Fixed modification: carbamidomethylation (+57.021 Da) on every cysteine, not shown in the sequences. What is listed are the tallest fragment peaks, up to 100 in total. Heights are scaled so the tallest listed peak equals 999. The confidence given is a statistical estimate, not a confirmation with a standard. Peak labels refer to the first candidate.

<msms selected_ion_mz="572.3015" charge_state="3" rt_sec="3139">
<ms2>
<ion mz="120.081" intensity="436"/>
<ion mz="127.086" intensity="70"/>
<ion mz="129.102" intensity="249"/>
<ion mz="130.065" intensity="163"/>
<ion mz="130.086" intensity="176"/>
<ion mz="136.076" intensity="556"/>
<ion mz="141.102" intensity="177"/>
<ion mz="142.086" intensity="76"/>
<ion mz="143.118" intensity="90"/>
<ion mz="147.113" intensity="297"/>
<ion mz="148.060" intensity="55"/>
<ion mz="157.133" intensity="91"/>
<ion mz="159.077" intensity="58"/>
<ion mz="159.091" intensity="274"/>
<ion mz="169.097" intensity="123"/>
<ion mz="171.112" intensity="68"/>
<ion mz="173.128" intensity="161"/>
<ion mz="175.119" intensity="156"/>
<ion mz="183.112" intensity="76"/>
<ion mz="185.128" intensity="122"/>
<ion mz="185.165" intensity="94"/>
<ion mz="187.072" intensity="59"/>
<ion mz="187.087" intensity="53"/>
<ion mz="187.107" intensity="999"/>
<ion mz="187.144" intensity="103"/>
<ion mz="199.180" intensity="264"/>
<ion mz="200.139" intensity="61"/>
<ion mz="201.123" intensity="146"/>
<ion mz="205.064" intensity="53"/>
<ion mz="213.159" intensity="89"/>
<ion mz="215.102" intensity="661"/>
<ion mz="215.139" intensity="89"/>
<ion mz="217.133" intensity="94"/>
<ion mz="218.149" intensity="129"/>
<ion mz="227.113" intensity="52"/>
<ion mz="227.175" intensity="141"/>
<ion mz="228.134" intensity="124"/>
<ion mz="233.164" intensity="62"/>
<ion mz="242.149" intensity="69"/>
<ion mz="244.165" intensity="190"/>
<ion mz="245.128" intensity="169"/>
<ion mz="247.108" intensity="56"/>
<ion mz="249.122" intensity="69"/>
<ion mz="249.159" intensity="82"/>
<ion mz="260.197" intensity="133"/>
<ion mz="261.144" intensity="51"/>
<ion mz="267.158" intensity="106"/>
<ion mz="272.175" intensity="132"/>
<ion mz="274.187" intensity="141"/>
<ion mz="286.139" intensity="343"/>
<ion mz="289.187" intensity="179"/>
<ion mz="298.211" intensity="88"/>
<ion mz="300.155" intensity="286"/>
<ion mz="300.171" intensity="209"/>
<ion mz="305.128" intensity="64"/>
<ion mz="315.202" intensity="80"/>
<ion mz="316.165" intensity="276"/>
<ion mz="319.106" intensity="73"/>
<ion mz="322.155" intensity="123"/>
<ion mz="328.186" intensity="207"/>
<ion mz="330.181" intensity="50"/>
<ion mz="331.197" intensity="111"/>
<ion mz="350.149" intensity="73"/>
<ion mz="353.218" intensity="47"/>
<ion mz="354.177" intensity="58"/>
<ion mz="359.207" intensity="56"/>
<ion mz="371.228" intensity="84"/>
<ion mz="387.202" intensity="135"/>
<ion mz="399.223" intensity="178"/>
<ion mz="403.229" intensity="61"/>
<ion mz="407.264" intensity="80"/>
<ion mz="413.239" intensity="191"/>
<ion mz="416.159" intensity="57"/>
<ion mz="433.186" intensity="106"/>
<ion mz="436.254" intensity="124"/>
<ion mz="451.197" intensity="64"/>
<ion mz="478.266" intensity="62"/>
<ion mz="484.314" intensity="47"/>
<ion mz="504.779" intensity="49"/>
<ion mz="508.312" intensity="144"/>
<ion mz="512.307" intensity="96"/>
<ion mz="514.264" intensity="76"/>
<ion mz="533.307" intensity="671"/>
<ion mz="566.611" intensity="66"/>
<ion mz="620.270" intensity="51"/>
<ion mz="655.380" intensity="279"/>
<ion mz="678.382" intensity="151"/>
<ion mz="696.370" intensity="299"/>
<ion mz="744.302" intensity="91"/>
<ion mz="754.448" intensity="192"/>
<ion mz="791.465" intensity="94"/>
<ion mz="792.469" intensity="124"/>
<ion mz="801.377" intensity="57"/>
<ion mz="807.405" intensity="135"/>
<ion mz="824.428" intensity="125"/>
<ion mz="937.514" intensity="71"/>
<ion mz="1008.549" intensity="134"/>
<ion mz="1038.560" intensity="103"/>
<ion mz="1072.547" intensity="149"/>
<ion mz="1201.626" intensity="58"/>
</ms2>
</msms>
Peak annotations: 187.107 [a2], 533.307 [y5], 215.102 [b2], 136.076 [immonium Y], 120.081 [immonium F], 696.370 [y6], 147.113 [y1], 316.165 [int PFA], 159.091 [immonium W], 129.102 [y1-H2O], 328.186 [b3], 289.187 [y3], 130.086 [y1-NH3], 201.123 [y2-NH3], 387.202 [int PFAA], 807.405 [y7-NH3], 218.149 [y2], 824.428 [y7], 436.254 [y4], 433.186 [int WYT-H2O], 267.158 [y5++], 1038.560 [y9], 514.264 [b4], 937.514 [y8], 451.197 [int WYT], 200.139 [y2-H2O], 1201.626 [y10]
Possible identities:
1. DVIWYTLQYPFAAK, very strong, 99%
PTMs: none
Calculated mass: 1713.8766 Da
Protein match: Glycosyltransferase RgtA/B/C/D-like domain-containing protein (Cthe_1207, A3DER0)
Organism: Acetivibrio thermocellus
Measured neutral mass: 1713.883 Da
Stretches of unproven order: D1-V2

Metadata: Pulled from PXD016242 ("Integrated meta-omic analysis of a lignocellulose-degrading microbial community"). The sample: organism: SEM1b microbial consortium (Ruminiclostridium thermocellum, Coprothermobacter proteolyticus, Methanothermobacter thermautotrophicus and others); material: cells from culture; medium: spruce cellulose medium; time: 18 h. Protease for the digest: trypsin. The mass spectrometer used was Q Exactive, with HCD as the fragmentation method.